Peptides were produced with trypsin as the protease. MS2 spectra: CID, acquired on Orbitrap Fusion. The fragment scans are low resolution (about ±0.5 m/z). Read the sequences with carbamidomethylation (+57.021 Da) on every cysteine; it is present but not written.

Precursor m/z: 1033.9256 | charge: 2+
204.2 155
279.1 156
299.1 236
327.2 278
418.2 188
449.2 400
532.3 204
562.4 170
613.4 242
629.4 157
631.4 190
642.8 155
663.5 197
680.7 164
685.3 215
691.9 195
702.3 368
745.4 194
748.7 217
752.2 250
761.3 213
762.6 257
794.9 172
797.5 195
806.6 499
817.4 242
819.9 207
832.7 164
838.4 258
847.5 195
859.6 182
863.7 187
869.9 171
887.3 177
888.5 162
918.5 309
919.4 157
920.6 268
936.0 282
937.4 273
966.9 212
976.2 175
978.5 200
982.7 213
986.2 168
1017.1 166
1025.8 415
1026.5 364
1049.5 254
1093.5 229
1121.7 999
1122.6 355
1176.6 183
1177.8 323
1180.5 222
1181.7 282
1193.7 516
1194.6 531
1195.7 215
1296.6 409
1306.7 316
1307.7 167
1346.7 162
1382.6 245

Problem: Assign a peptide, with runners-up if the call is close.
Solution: YYEQTSDMMTDAVNENR, probability 99%

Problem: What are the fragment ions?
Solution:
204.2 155 n/a
279.1 156 n/a
299.1 236 a(2)
327.2 278 b(2)
418.2 188 y(3)
449.2 400 n/a
532.3 204 y(4)
562.4 170 n/a
613.4 242 y(5)-H2O
629.4 157 n/a
631.4 190 y(5)
642.8 155 n/a
663.5 197 n/a
680.7 164 n/a
685.3 215 b(5)
691.9 195 y(12) 2+
702.3 368 y(6)
745.4 194 n/a
748.7 217 n/a
752.2 250 n/a
761.3 213 n/a
762.6 257 n/a
794.9 172 n/a
797.5 195 n/a
806.6 499 y(14) 2+
817.4 242 y(7)
819.9 207 n/a
832.7 164 n/a
838.4 258 n/a
847.5 195 n/a
859.6 182 n/a
863.7 187 n/a
869.9 171 n/a
887.3 177 b(7)
888.5 162 n/a
918.5 309 y(8)
919.4 157 y(8) M+1
920.6 268 n/a
936.0 282 n/a
937.4 273 n/a
966.9 212 n/a
976.2 175 n/a
978.5 200 n/a
982.7 213 n/a
986.2 168 n/a
1017.1 166 n/a
1025.8 415 prec-NH3 2+
1026.5 364 n/a
1049.5 254 y(9)
1093.5 229 n/a
1121.7 999 n/a
1122.6 355 n/a
1176.6 183 n/a
1177.8 323 n/a
1180.5 222 y(10)
1181.7 282 n/a
1193.7 516 n/a
1194.6 531 n/a
1195.7 215 n/a
1296.6 409 n/a
1306.7 316 n/a
1307.7 167 n/a
1346.7 162 n/a
1382.6 245 y(12)

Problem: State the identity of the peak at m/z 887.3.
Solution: The peak at m/z 887.3 belongs to b(7), i.e. the first 7 residues (YYEQTSD), charge 1+.